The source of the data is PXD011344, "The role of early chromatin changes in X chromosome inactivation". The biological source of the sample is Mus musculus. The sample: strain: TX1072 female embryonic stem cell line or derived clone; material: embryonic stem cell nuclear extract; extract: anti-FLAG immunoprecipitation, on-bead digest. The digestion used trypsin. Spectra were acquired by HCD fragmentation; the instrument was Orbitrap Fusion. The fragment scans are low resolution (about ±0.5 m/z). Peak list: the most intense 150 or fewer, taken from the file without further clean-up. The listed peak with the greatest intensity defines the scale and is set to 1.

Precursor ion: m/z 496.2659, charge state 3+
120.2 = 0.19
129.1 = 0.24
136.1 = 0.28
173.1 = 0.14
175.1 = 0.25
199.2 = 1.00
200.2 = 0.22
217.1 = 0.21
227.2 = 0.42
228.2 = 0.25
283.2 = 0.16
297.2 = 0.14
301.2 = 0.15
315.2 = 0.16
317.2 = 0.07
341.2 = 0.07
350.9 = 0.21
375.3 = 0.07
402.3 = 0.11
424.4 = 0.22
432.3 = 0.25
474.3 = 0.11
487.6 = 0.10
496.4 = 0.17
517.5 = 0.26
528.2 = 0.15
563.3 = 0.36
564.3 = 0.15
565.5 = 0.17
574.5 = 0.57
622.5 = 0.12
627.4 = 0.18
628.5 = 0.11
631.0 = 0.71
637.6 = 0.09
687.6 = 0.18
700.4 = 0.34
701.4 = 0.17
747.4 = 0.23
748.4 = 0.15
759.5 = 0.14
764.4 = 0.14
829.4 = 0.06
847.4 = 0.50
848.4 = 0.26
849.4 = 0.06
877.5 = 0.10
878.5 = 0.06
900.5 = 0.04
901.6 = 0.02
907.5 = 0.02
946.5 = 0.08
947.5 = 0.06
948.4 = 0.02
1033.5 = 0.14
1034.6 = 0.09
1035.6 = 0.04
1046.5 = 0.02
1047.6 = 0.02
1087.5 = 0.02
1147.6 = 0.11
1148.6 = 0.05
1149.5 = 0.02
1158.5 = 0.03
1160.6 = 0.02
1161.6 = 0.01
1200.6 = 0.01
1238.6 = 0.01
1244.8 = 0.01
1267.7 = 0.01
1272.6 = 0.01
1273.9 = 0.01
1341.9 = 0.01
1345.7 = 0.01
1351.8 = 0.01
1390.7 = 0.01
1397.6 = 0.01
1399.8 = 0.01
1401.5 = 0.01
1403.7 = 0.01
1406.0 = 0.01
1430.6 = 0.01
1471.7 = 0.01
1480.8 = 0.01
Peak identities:
175.1: y(1) +R
375.3: y(3) +AE
432.3: y(4) +G
563.3: y(5) +M
700.4: y(6) +H
350.9: y(6)^2+
847.4: y(7) +F
424.4: y(7)^2+
283.2: y(7)^3+
946.5: y(8) +V
1033.5: y(9) +S
517.5: y(9)^2+
1147.6: y(10) +N
574.5: y(10)^2+
631.0: y(11)^2+ +I
687.6: y(12)^2+ +L
227.2: b(2) +LL
528.2: b(9)^2+
829.4: y(7)-18
565.5: y(10)-18^2+
199.2: a(2)
120.2: imm F
564.3: y(5) isotope
701.4: y(6) isotope
848.4: y(7) isotope
947.5: y(8) isotope
1034.6: y(9) isotope
1148.6: y(10) isotope
Plausible peptides:
  LLINSVFHMGAER (99%)
Formula: C66H107N19O18S
Calculated monoisotopic mass: 1485.7762 Da
Matched intensity: 64%
Bond coverage: 11 of 12
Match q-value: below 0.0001
Source protein: Protein Aster-A (Gramd1a, Q8VEF1)
Residues: 372-384
Order taken from the database: A11-E12